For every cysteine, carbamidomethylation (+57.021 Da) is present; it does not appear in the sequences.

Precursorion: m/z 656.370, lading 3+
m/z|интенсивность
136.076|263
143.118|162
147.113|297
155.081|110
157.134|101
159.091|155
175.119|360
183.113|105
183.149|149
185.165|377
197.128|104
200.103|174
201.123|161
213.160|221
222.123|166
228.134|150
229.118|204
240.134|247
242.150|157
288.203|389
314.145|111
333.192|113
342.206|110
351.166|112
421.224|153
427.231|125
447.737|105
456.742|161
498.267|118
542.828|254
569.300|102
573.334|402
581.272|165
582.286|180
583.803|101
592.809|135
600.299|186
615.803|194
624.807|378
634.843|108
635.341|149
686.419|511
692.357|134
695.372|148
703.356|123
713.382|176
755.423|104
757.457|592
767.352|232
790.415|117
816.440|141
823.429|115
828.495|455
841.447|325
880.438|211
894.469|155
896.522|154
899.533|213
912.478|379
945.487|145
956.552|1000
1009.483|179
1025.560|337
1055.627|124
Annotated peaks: y1 +K (147.11); y5 (573.33); y6 +L (686.42); y7 +A (757.46); y8 +A (828.50); y9 +A (899.53); y10 +G (956.55); y11 +V (1055.63); b6 (600.30); b7 +I (713.38); b8 +Q (841.45); b8++ (421.22); b9 +A (912.48); b9++ (456.74); b2-H2O (240.13); b6-H2O (582.29); b7-H2O (695.37); b8-H2O (823.43); b9-H2O (894.47); b9-H2O++ (447.74); QA internal (200.10); VE-CO internal (201.12); LN internal (228.13); VE internal (229.12); IQ internal (242.15); NQA internal (314.15); ALNQ internal (427.23)
Match: EKGGVEIQAVGAAALNQAIK - 0.99
Modifications: none; Bond coverage: 11 of 19; Measured neutral mass: 1966.088 Da; Stretches of unproven order: E1-E6, N16-I19

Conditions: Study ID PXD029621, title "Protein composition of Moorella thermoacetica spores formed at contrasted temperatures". Source organism: Moorella thermoacetica ATCC 39073. The sample: strain: ATCC 39073; material: spores; treatment: sporulation at 55 °C; medium: meat liver agar; extract: total spore protein extract. The proteins underwent trypsin digestion. The measurements used Exactive Plus as the mass spectrometer and HCD for fragmentation.